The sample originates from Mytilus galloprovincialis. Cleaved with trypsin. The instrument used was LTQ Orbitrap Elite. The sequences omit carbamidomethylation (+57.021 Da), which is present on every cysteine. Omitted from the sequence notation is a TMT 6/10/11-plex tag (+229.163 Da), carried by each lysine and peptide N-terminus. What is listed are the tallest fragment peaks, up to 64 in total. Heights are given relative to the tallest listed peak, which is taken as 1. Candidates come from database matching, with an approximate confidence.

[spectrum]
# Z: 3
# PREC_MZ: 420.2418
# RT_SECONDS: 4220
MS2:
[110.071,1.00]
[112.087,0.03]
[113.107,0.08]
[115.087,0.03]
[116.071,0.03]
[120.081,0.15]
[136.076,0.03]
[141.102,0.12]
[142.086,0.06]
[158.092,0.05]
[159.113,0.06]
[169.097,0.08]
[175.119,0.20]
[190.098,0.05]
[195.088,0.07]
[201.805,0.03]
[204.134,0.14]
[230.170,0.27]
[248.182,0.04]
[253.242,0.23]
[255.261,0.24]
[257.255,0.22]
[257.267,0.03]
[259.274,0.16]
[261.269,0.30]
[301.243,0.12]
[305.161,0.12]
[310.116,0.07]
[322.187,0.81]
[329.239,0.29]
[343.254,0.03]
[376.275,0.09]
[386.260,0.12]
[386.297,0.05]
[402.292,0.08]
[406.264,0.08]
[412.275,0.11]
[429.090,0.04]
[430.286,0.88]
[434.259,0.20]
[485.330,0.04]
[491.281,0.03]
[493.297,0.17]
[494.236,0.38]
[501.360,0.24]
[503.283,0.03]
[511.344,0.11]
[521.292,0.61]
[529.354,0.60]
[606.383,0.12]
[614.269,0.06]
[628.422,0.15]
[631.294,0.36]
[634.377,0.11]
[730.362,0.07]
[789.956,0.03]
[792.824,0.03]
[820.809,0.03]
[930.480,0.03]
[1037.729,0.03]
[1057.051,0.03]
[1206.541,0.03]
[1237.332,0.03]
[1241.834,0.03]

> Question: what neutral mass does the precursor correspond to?
Evaluating 3 × (m/z − 1.00728) gives 1257.704 Da.

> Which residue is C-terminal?
Arginine, R.

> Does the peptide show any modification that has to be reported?
Negative.

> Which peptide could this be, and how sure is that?
VTVVHGDFR (99%)

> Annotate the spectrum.
110.071,imm(H)
112.087,imm(R-NH3)
120.081,imm(F)
158.092,y1-NH3+
175.119,y1+
195.088,int. HG
230.170,whole tag
301.243,a1+
305.161,y2-NH3+
310.116,int. HGD
322.187,y2+
329.239,b1+
402.292,a2+
412.275,b2-H2O+
430.286,b2+
494.236,y4+
501.360,a3+
511.344,b3-H2O+
529.354,b3+
614.269,y5-NH3+
628.422,b4+
631.294,y5+
730.362,y6+
930.480,y8+

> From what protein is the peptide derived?
Acyl-CoA dehydrogenase family member 10 (MGAL_10B017474, A0A8B6GBP5), residues 454 to 462.

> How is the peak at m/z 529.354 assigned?
m/z 529.354 corresponds to b3+, i.e. the first 3 residues (VTV), charge 1+.

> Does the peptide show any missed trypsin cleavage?
None were missed.

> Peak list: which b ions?
b1, b2, b3 and b4.